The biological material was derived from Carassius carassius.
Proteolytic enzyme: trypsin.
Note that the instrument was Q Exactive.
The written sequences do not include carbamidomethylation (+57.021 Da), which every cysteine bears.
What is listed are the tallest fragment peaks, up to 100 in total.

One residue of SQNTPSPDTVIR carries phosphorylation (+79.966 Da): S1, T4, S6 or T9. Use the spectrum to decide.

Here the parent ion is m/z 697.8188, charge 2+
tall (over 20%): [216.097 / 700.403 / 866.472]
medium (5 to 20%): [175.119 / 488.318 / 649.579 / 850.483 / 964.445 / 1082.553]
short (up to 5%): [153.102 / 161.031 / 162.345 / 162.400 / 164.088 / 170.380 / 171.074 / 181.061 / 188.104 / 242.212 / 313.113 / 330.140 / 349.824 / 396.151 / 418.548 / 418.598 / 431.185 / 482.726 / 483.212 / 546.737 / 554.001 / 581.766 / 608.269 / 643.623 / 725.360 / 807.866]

The site of modification is S6; the peptide is SQNTPS[+79.9663]PDTVIR. Supporting ion data: b4 at 431.185, y8(2+) at 482.726 and y8 at 964.445. Fit: S6, not T4. y4 at 488.318 and y6 at 700.403 will fit S6 but will not fit T9. S6, not S1, is consistent with b2 at 216.097, b3 at 330.140 and y8 at 964.445.

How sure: 0.99
Peak annotations: 175.119 -> y1; 188.104 -> a2; 216.097 -> b2; 313.113 -> b3-NH3; 330.140 -> b3; 431.185 -> b4; 482.726 -> y8(2+); 488.318 -> y4; 581.766 -> y10-NH3(2+); 700.403 -> y6; 866.472 -> y8-H3PO4; 964.445 -> y8